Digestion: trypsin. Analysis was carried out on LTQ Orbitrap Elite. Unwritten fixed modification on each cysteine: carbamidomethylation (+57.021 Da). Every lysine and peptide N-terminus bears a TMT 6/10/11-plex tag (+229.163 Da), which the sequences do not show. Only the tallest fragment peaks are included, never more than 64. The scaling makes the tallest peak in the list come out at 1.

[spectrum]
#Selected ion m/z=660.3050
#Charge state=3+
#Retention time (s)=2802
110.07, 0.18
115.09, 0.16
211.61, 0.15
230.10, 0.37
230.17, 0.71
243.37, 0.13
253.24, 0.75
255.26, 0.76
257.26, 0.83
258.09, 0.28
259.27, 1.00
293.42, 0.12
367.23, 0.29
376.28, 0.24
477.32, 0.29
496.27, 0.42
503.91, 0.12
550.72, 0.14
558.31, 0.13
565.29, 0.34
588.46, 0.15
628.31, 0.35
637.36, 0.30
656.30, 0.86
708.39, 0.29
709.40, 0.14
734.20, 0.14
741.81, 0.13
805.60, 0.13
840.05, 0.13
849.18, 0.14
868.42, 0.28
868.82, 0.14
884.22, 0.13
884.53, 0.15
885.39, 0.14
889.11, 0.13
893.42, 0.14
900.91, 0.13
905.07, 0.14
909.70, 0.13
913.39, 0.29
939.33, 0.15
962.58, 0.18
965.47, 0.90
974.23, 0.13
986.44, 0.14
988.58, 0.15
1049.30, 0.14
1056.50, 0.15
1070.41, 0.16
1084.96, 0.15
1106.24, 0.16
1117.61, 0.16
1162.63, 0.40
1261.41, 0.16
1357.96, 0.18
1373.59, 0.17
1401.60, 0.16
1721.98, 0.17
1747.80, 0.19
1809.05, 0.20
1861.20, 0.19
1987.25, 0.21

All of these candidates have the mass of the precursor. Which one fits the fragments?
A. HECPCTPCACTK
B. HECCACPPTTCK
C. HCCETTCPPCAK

Best fit: A
Matched b and y ions: 10 for A, 5 for B and 2 for C.

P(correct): 99%
Peak identities:
  110.07 imm(H)
  230.17 cleaved tag
  367.23 b1
  376.28 y1
  477.32 y2
  496.27 b2
  628.31 a3
  637.36 y3
  656.30 b3
  708.39 y4
  868.42 y5
  885.39 a5
  913.39 b5
  965.47 y6